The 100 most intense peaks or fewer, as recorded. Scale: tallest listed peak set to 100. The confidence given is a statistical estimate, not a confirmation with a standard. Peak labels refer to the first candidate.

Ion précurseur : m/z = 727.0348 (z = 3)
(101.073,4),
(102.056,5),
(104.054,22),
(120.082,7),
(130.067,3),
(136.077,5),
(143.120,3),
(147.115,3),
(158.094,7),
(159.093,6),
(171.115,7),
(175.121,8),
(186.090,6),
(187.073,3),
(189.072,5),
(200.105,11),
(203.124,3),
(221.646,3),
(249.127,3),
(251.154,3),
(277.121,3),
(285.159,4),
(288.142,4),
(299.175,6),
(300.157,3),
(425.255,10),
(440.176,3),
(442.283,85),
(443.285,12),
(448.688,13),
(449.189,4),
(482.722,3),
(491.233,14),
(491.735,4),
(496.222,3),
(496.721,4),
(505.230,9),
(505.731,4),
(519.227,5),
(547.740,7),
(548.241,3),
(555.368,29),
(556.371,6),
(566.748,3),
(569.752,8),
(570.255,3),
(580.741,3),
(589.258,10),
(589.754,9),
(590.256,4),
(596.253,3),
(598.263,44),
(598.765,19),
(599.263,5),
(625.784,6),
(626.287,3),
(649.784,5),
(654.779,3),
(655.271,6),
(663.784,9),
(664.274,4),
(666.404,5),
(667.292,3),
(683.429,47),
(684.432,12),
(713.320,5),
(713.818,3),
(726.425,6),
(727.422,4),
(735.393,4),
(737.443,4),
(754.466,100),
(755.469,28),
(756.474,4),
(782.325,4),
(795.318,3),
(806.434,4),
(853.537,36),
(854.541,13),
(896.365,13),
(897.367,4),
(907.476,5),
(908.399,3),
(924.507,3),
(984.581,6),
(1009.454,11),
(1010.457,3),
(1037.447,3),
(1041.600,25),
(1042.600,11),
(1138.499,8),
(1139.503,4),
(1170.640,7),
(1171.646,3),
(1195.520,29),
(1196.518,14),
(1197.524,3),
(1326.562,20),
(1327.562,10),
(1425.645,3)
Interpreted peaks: 175.121 is y1; 442.283 is y4; 221.646 is y4++; 555.368 is y5; 683.429 is y6; 754.466 is y7; 853.537 is y8; 984.581 is y9; 1041.600 is y10; 1170.640 is y11; 596.253 is b5; 667.292 is b6; 782.325 is b7; 896.365 is b8; 448.688 is b8++; 1009.454 is b9; 505.230 is b9++; 1138.499 is b10; 569.752 is b10++; 1195.520 is b11; 598.263 is b11++; 1326.562 is b12; 663.784 is b12++; 713.320 is b13++; 158.094 is y1-NH3; 425.255 is y4-NH3; 666.404 is y6-NH3; 737.443 is y7-NH3; 440.176 is b8-NH3++; 496.222 is b9-H2O++; 496.721 is b9-NH3++; 589.258 is b11-H2O++; 654.779 is b12-H2O++; 655.271 is b12-NH3++; 171.115 is a2; 300.157 is a3; 187.073 is int(AD); 189.072 is int(GM); 200.105 is int(AQ); 288.142 is int(GMV); 299.175 is int(VAQ); 101.073 is imm(Q); 102.056 is imm(E); 104.054 is imm(M); 443.285 is y4 iso1; 449.189 is b8++ iso1; 505.731 is b9++ iso1; 556.371 is y5 iso1; 570.255 is b10++ iso1; 589.754 is b11-H2O++ iso1; 590.256 is b11-H2O++ iso2; 598.765 is b11++ iso1; 599.263 is b11++ iso2; 684.432 is y6 iso1; 713.818 is b13++ iso1; 755.469 is y7 iso1; 756.474 is y7 iso2; 854.541 is y8 iso1; 897.367 is b8 iso1; 1010.457 is b9 iso1; 1042.600 is y10 iso1; 1139.503 is b10 iso1; 1171.646 is y11 iso1; 1196.518 is b11 iso1; 1197.524 is b11 iso2; 1327.562 is b12 iso1
Proposed peptide: TPEMHADNLEGMVAQIPGIR
Match probability: 0.99
Competing matches: none found
Mods: none
Formula: C92H151N27O30S2
Calculated monoisotopic mass: 2178.0562 Da
Precursor mass error: +12.1 ppm
Cleavages seen: 13 of 19
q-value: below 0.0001
Residues the ladder does not order: T1-H5, P17-I19

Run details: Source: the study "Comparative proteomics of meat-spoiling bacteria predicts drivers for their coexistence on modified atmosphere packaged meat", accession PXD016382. Sample conditions: material: bacterial cells; medium: meat simulation medium; time: exponential growth phase. Cleavage enzyme: trypsin. Note that the data were acquired on Q Exactive HF-X with HCD fragmentation.